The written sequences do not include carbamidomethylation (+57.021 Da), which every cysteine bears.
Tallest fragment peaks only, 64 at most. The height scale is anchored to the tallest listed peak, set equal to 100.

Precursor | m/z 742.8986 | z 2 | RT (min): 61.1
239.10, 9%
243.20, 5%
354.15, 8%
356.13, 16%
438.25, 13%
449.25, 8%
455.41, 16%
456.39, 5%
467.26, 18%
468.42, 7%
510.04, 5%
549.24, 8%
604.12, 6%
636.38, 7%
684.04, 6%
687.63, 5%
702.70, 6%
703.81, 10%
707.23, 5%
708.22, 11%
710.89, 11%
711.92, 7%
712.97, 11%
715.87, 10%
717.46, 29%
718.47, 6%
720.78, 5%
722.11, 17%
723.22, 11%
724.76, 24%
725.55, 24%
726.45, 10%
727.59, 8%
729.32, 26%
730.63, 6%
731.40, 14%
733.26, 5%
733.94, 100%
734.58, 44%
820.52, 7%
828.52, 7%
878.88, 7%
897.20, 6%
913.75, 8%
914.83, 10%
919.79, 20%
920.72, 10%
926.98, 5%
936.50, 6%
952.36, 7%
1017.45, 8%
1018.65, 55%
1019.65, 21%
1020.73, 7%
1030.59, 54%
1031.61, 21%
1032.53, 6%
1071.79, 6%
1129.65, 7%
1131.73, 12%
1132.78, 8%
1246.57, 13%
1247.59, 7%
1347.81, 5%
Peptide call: HTDLPVCIGFGIR (confidence 90%)
Theoretical neutral mass: 1483.7606 Da; Backbone bonds with an ion: 5 of 12; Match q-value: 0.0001; Neutral mass: 1483.783 Da; Residues the ladder does not order: P5-I8, G9-R13
Peak identities: b(2) (239.10); b(3) (354.15); b(4)-H2O (449.25); b(4) (467.26); b(4) 13C (468.42); y(9)^2 (510.04); y(5) (549.24); precursor-H2O^2 (733.94); b(8) (936.50); y(9) (1018.65); y(9) 13C (1019.65); y(10) (1131.73); y(10) 13C (1132.78); y(11) (1246.57); y(11) 13C (1247.59); y(12) (1347.81)

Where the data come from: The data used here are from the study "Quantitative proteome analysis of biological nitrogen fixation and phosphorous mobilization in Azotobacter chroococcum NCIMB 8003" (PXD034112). Label-free quantitative proteomics of the free-living diazotroph Azotobacter chroococcum grown under nitrogen-fixing (diazotrophic) and/or phosphorus-mobilizing conditions. Cells were sampled at matched growth and consumption rates to compare proteome changes between conditions. The dataset was later reanalysed to test how statistical methods affect functional enrichment. Sample conditions: organism: Azotobacter chroococcum; strain: NCIMB 8003; material: cells. The peptides come from proteins digested with trypsin. The mass spectrometer used was Orbitrap Fusion, with CID as the fragmentation method. The fragment scans are low resolution (about ±0.5 m/z).